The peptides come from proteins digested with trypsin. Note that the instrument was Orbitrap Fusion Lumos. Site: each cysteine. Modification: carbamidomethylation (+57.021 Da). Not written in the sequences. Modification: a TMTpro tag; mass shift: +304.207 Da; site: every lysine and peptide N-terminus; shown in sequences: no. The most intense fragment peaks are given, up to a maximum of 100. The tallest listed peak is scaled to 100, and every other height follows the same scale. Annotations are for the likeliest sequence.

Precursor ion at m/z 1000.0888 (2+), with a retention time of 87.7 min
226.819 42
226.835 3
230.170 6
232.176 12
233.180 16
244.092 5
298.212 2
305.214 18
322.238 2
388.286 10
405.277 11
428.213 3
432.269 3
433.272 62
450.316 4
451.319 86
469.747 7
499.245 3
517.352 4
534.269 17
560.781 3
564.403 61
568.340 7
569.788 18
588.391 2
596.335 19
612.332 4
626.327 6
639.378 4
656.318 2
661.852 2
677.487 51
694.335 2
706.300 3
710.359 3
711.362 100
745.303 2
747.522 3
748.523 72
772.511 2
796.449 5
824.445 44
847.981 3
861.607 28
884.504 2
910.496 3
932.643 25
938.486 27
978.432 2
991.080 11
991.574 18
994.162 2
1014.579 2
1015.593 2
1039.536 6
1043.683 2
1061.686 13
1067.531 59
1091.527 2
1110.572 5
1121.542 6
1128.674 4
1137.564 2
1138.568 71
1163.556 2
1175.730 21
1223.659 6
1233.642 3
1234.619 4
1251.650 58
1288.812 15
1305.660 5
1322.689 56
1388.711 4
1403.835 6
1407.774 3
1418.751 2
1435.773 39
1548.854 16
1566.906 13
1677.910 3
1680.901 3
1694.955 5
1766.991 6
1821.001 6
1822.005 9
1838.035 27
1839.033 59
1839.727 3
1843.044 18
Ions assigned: 451.319: y(1) +K; 564.403: y(2) +L; 677.487: y(3) +L; 748.523: y(4) +A; 861.607: y(5) +I; 932.643: y(6) +A; 1061.686: y(7) +E; 1175.730: y(8) +N; 1288.812: y(9) +I; 1403.835: y(10) +D; 1566.906: y(11) +Y; 433.272: b(1) +Q; 596.335: b(2) +Y; 711.362: b(3) +D; 824.445: b(4) +I; 938.486: b(5) +N; 1067.531: b(6) +E; 1138.568: b(7) +A; 1251.650: b(8) +I; 1322.689: b(9) +A; 1435.773: b(10) +L; 1548.854: b(11) +L; 1043.683: y(7)-18; 694.335: b(3)-17; 1121.542: b(7)-17; 1233.642: b(8)-18; 1234.619: b(8)-17; 1305.660: b(9)-17; 1418.751: b(10)-17; 405.277: a(1); 568.340: a(2); 796.449: a(4); 910.496: a(5); 1039.536: a(6); 1110.572: a(7); 1223.659: a(8); 1407.774: a(10); 991.080: precursor-18(2+); 991.574: precursor-17(2+); 244.092: int(NE); 298.212: int(IAL); 428.213: int(INEA); 305.214: whole tag
ID: QYDINEAIALLK
Certainty: 99%
Chemical formula: C79[13C]14H153N17[15N]4O26
Calculated mass: 1998.1647 Da
Mass error: -0.8 ppm
Share of listed intensity explained: 75%
Bonds covered: 11 of 11
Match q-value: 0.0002
Precursor neutral mass: 1998.163 Da